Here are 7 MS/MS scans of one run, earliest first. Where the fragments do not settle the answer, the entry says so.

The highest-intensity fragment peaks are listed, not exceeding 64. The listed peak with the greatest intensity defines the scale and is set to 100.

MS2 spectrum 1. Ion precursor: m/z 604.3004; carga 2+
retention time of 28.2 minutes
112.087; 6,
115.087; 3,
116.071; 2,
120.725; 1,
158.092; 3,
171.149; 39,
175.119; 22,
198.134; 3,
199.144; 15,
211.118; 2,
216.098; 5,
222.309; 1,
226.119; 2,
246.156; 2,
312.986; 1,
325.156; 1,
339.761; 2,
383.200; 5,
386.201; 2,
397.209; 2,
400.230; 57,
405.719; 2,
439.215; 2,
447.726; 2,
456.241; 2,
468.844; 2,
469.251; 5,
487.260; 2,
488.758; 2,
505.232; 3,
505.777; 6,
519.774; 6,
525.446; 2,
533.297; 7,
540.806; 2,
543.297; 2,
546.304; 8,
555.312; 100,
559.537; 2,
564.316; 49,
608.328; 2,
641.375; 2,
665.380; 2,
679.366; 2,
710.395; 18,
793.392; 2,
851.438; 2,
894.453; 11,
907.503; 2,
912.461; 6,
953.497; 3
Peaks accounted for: 175.12 (y1+), 246.16 (y2+), 400.23 (y4+), 505.23 (y9++), 199.14 (b2+), 641.38 (b6+), 158.09 (y1-NH3+), 383.20 (y4-NH3+), 469.25 (y5-H3PO4+), 405.72 (y8-H3PO4++), 456.24 (y9-H3PO4++), 505.78 (y10-H3PO4++), 397.21 (b4-NH3+), 710.40 (b7-H3PO4+), 171.15 (a2+), 555.31 (precursor-H3PO4++), 216.10 (TN internal), 226.12 (PGA internal), 386.20 (VTNA internal), 112.09 (R-NH3 immonium)
ID: VVTNARS(ph)PGAR
Est. probability: 0.99
Runners-up: -
Molecular formula: C46H83N18O18P
Calculated monoisotopic mass: 1206.5870 Da
Explained intensity: 69%
Order not shown by the fragments: T3-R6, P8-G9

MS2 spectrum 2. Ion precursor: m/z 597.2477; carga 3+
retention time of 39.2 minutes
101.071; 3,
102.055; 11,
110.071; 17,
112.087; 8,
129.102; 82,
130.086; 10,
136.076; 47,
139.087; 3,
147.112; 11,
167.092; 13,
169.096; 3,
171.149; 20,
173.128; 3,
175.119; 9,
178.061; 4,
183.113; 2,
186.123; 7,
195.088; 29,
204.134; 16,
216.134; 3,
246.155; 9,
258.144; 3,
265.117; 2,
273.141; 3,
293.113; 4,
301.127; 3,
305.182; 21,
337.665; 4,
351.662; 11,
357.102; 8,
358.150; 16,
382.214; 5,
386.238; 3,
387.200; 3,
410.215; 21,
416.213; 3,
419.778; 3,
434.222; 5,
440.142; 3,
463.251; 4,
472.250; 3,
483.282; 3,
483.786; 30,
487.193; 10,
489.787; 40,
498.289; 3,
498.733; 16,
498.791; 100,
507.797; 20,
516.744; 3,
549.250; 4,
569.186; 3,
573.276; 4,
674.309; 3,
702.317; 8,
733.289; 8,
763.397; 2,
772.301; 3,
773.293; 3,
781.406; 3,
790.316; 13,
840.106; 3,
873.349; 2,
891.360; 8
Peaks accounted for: 147.11 (y1+), 204.13 (y2+), 305.18 (y3+), 434.22 (y4+), 549.25 (y5+), 216.13 (b2+), 410.22 (b4+), 573.28 (b5+), 702.32 (b6+), 351.66 (b6++), 129.10 (y1-H2O+), 130.09 (y1-NH3+), 186.12 (y2-H2O+), 416.21 (y4-H2O+), 733.29 (y7-H3PO4+), 790.32 (y8-H3PO4+), 891.36 (y9-H3PO4+), 258.14 (VTG internal), 358.15 (GHY internal), 487.19 (GHYE internal), 102.06 (E immonium), 110.07 (H immonium), 136.08 (Y immonium)
ID: SKGHYEVTGS(ph)DDETGK
Est. probability: 0.95
Runners-up: -
Molecular formula: C70H109N20O33P
Calculated monoisotopic mass: 1788.7204 Da
Explained intensity: 47%
Order not shown by the fragments: S1-K2, G3-H4, V7-D11

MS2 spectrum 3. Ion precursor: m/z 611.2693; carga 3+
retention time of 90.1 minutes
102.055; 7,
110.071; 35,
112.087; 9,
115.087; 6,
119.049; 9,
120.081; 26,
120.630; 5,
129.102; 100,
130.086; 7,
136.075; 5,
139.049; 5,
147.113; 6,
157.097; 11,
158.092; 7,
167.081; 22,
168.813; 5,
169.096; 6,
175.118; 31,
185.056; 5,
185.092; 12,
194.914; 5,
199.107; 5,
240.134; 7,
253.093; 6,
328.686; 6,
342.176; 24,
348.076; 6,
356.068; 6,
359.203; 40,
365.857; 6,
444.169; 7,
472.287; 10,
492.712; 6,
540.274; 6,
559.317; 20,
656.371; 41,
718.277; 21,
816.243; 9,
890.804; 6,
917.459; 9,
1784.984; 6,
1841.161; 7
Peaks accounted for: 175.12 (y1+), 359.20 (y3+), 472.29 (y4+), 559.32 (y5+), 656.37 (y6+), 328.69 (y6++), 917.46 (y9+), 816.24 (b7+), 158.09 (y1-NH3+), 342.18 (y3-NH3+), 199.11 (b2-NH3+), 718.28 (b7-H3PO4+), 112.09 (R-NH3 immonium)
ID: KSASS(ph)C(cam)DVSSSPSLPSR
Est. probability: 0.35
Runners-up: KSAS(ph)SC(cam)DVSSSPSLPSR [0.35]; KS(ph)ASSC(cam)DVSSSPSLPSR [0.15]

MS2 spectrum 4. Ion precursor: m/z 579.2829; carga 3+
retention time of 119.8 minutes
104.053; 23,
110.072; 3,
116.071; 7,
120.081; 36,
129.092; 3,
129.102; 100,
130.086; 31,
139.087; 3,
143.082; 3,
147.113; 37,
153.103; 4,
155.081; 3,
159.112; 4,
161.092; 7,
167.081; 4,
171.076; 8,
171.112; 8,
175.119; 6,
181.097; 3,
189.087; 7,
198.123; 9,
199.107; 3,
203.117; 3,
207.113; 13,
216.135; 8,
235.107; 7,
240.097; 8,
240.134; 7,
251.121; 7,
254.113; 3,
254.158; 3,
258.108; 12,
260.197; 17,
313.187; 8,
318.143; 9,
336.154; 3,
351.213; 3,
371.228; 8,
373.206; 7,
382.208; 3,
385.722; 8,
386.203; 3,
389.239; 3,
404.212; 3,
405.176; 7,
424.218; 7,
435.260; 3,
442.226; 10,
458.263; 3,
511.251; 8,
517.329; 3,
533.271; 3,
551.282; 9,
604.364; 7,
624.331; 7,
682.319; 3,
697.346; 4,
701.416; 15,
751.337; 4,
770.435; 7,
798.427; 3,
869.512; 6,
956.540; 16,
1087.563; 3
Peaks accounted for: 147.11 (y1+), 260.20 (y2+), 389.24 (y3+), 517.33 (y4+), 604.36 (y5+), 701.42 (y6+), 351.21 (y6++), 216.14 (b2+), 404.21 (b4+), 551.28 (b5+), 682.32 (b6+), 129.10 (y1-H2O+), 130.09 (y1-NH3+), 371.23 (y3-H2O+), 770.44 (y7-H3PO4+), 385.72 (y7-H3PO4++), 869.51 (y8-H3PO4+), 435.26 (y8-H3PO4++), 956.54 (y9-H3PO4+), 1087.56 (y10-H3PO4+), 198.12 (b2-H2O+), 199.11 (b2-NH3+), 386.20 (b4-H2O+), 533.27 (b5-H2O+), 751.34 (b7-H2O+), 161.09 (ST-CO internal), 171.08 (ST-H2O internal), 189.09 (ST internal), 207.11 (SF-CO internal), 235.11 (SF internal), 313.19 (PSK internal), 318.14 (TSF-H2O internal), 336.15 (TSF internal), 442.23 (PSKE internal), 458.26 (SKEI internal), 104.05 (M immonium), 120.08 (F immonium)
ID: KSTSFMSVS(ph)PSKEIK
Est. probability: 0.99
Runners-up: -
Molecular formula: C72H123N18O27PS
Calculated monoisotopic mass: 1734.8263 Da
Explained intensity: 76%
Order not shown by the fragments: K1-S2, T3-S4, S7-S9

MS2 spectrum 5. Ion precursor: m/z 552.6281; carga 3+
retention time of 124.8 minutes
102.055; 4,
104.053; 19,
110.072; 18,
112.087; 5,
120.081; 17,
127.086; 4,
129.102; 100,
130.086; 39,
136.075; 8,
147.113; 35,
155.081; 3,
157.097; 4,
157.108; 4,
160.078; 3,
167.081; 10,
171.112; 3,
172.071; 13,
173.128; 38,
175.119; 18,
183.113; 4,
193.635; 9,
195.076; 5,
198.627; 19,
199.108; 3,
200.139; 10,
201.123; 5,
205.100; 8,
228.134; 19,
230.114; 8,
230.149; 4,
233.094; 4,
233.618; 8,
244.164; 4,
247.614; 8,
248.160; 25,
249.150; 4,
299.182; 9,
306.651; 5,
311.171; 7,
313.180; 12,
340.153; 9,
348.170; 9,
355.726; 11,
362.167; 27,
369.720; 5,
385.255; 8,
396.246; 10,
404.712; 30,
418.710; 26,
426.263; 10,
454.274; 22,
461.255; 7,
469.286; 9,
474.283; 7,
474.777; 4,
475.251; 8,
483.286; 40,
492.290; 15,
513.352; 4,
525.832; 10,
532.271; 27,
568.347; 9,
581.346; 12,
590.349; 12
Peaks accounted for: 147.11 (y1+), 248.16 (y2+), 157.11 (b2++), 247.61 (b3++), 362.17 (b5++), 418.71 (b6++), 475.25 (b7++), 532.27 (b8++), 129.10 (y1-H2O+), 130.09 (y1-NH3+), 230.15 (y2-H2O+), 396.25 (b3-H3PO4+), 198.63 (b3-H3PO4++), 249.15 (b4-H3PO4++), 313.18 (b5-H3PO4++), 369.72 (b6-H3PO4++), 426.26 (b7-H3PO4++), 483.29 (b8-H3PO4++), 590.35 (b10-H3PO4++), 104.05 (M immonium), 112.09 (R-NH3 immonium)
ID: RRT(ph)TQIINITMTK
Est. probability: 0.90
Runners-up: RRTT(ph)QIINITMTK [0.05]
Molecular formula: C66H123N22O23PS
Calculated monoisotopic mass: 1654.8590 Da
Explained intensity: 51%
Order not shown by the fragments: T4-Q5, I9-M11

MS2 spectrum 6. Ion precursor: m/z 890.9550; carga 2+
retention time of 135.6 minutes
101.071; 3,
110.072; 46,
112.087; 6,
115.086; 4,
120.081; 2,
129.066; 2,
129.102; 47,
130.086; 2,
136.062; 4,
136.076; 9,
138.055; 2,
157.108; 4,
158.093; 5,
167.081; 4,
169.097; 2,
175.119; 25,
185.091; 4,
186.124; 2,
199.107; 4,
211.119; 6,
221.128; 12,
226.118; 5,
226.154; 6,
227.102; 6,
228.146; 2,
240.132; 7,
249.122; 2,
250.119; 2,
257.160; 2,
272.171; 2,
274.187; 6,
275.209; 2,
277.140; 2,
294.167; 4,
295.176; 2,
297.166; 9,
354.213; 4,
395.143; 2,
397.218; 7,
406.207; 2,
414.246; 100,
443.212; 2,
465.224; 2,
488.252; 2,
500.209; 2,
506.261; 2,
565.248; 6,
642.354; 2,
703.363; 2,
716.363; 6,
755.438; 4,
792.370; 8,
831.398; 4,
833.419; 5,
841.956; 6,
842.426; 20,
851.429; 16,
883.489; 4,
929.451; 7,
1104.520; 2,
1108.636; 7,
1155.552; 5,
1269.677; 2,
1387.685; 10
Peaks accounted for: 175.12 (y1+), 414.25 (y4+), 642.35 (y6+), 755.44 (y7+), 883.49 (y8+), 1108.64 (y10+), 249.12 (b2+), 506.26 (b4+), 157.11 (y1-H2O+), 158.09 (y1-NH3+), 228.15 (y2-H2O+), 397.22 (y4-NH3+), 1387.69 (y12-NH3+), 488.25 (b4-H2O+), 1269.68 (b11-H3PO4+), 221.13 (a2+), 841.96 (precursor-H3PO4++), 240.13 (PAA internal), 354.21 (PKQ internal), 101.07 (Q immonium), 112.09 (R-NH3 immonium), 120.08 (F immonium)
ID: TFKES(ph)PKQILDPAAR
Est. probability: 0.99
Runners-up: -
Molecular formula: C76H126N21O26P
Calculated monoisotopic mass: 1779.8921 Da
Explained intensity: 44%
Order not shown by the fragments: T1-F2, K3-E4, P6-K7, L10-D11, P12-A14

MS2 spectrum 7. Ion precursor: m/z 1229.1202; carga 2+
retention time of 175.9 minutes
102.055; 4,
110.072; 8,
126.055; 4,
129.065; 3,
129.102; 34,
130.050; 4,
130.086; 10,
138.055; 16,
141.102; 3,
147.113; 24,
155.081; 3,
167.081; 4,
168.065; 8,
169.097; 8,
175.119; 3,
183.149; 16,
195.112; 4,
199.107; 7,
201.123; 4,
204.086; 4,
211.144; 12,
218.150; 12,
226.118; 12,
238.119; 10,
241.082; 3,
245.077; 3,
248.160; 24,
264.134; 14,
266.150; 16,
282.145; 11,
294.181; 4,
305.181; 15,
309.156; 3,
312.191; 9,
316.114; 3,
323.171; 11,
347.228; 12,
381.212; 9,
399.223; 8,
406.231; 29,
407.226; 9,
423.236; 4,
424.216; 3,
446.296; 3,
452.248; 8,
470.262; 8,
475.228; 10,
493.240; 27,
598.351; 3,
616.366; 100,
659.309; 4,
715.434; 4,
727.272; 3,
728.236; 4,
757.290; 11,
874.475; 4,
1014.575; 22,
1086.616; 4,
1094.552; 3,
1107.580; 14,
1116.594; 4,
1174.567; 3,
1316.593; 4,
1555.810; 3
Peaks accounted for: 147.11 (y1+), 218.15 (y2+), 305.18 (y3+), 406.23 (y4+), 616.37 (y6+), 715.43 (y7+), 1014.58 (y10+), 129.07 (b2+), 226.12 (b3+), 323.17 (b4+), 129.10 (y1-H2O+), 130.09 (y1-NH3+), 201.12 (y2-NH3+), 598.35 (y6-H2O+), 264.13 (PSP-H2O internal), 266.15 (APP internal), 282.15 (PSP internal), 294.18 (PIT-H2O internal), 312.19 (PIT internal), 399.22 (PTTV internal), 424.22 (PPAGT internal), 470.26 (PITSA internal)
ID: GAPPAGTSPSPGTT(ph)LAPTTVPITSAK
Est. probability: 0.25
Runners-up: GAPPAGTS(ph)PSPGTTLAPTTVPITSAK [0.15]; GAPPAGTSPS(ph)PGTTLAPTTVPITSAK [0.15]; GAPPAGTSPSPGT(ph)TLAPTTVPITSAK [0.10]; something else [0.35]

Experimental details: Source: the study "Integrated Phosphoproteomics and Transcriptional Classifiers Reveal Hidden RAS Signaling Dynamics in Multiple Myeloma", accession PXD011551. The origin of the sample is Homo sapiens. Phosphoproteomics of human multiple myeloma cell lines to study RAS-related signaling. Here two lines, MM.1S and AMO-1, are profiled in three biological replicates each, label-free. Sample details: health: multiple myeloma; strain: MM.1S; extract: phosphopeptide enrichment (Fe3+-IMAC). The proteins had been digested by trypsin. Measured on Q Exactive Plus (HCD).